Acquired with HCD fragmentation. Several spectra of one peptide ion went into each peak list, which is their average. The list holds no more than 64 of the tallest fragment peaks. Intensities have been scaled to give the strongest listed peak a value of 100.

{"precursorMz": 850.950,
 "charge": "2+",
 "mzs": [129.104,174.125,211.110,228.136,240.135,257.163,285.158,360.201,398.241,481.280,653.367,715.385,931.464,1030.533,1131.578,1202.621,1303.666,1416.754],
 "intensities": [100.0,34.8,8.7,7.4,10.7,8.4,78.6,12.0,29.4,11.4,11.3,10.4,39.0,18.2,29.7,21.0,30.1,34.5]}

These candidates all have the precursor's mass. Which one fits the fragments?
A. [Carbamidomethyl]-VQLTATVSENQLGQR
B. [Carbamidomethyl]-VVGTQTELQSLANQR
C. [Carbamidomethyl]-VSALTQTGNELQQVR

Chosen: A ([Carbamidomethyl]-VQLTATVSENQLGQR). Number of matched b and y ions: 10 for A, 0 for B and 0 for C.

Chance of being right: 99%
Matched peaks: y3 (360.20), y6 (715.39), y8 (931.46), y9 (1030.53), y10 (1131.58), y11 (1202.62), y12 (1303.67), y13 (1416.75), b2 (285.16), b3 (398.24), b4-H2O (481.28), b6-H2O (653.37), a1 (129.10), a2 (257.16)